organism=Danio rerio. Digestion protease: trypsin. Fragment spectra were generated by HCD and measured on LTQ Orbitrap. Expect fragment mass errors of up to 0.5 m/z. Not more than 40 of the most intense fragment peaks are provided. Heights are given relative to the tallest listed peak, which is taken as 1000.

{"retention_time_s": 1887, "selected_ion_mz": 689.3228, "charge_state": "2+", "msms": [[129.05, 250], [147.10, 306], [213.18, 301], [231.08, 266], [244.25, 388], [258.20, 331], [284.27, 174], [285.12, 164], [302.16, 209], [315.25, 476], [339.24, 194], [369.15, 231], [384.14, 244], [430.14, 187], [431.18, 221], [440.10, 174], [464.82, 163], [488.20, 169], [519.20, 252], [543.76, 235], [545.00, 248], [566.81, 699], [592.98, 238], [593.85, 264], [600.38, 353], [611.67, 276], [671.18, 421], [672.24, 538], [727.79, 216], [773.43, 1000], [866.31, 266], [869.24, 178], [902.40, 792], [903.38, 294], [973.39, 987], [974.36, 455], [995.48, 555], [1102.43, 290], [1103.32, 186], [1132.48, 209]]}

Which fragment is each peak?
129.05,y1-H2O
147.10,y1 or a2
244.25,y2
258.20,b3-H2O
315.25,y3
430.14,y4
672.24,y6
773.43,y7
902.40,y8
903.38,y8 13C
973.39,y9
974.36,y9 13C
1102.43,y10
1103.32,y10 13C

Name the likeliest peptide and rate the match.
SSTEAETEIDAPK, probability 99%

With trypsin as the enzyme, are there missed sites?
Zero.

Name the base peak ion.
The peak at m/z 773.43 belongs to y7, i.e. the last 7 residues (TEIDAPK), charge 1+.